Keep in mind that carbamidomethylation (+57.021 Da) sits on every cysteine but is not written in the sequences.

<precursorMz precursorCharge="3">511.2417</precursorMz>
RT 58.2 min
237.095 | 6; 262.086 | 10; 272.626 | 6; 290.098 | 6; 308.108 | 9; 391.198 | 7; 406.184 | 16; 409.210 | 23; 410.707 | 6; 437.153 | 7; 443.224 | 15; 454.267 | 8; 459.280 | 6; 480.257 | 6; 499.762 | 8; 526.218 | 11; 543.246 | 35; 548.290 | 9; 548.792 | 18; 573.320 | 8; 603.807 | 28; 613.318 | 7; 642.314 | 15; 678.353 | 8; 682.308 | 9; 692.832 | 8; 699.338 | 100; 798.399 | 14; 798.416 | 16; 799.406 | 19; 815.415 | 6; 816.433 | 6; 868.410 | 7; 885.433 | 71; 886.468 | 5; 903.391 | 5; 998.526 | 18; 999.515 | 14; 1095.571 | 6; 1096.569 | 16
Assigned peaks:
290.10  b2-18
308.11  b2
391.20  y7-17(2+)
406.18  y3
437.15  b3
443.22  y8(2+)
454.27  internal PLSVG
499.76  y9(2+)
526.22  y4-17
543.25  y4
548.29  y10(2+)
603.81  y11-18(2+)
642.31  y5
682.31  y6-17
692.83  y12(2+)
699.34  y6
798.40  y7
868.41  y8-17
885.43  y8
998.53  y9
1095.57  y10
Assignment: FCEPLSVGVHACR (99%)
Modified residues: only the fixed ones
Formula: C65H102N20O19S2
Calculated monoisotopic mass: 1530.7072 Da
Share of listed intensity explained: 68%
Cleavages seen: 10 of 12
Measured neutral mass: 1530.703 Da
Peptide ends: one end was not made by the enzyme

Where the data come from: Biological source: Adineta vaga. Experimental condition: material: whole animal soluble protein extract. Cleavage enzyme: trypsin. Spectra were acquired on timsTOF Pro.